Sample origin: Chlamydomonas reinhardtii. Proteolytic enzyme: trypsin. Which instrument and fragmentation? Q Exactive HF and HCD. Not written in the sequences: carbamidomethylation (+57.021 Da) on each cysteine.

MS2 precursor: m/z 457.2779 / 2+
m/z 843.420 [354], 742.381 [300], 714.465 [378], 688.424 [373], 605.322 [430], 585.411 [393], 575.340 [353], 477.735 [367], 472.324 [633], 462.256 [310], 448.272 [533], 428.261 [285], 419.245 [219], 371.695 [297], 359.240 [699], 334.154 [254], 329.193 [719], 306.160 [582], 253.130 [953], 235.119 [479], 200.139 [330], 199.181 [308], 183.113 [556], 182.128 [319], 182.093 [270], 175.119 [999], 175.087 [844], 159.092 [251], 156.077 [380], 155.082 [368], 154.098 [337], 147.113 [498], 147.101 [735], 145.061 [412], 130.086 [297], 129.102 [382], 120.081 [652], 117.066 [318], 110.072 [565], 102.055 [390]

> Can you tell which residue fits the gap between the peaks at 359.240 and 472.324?
For a gap of 113.084, the match is leucine or isoleucine (L/I), with residue mass 113.084.

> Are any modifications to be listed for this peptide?
No, none.

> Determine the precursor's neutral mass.
Applying (m/z − 1.00728) × 2 yields 912.541 Da.

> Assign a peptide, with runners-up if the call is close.
QAELLAIR
Confidence: confident

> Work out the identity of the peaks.
175.119 (y1); 359.240 (y3); 472.324 (y4); 585.411 (y5); 182.093 (b2-H2O); 448.272 (precursor-H2O++); 102.055 (immonium E)

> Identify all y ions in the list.
y1, y3, y4 and y5.

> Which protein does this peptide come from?
Dynein gamma chain, flagellar outer arm (ODA2, Q39575), residues 813 to 820.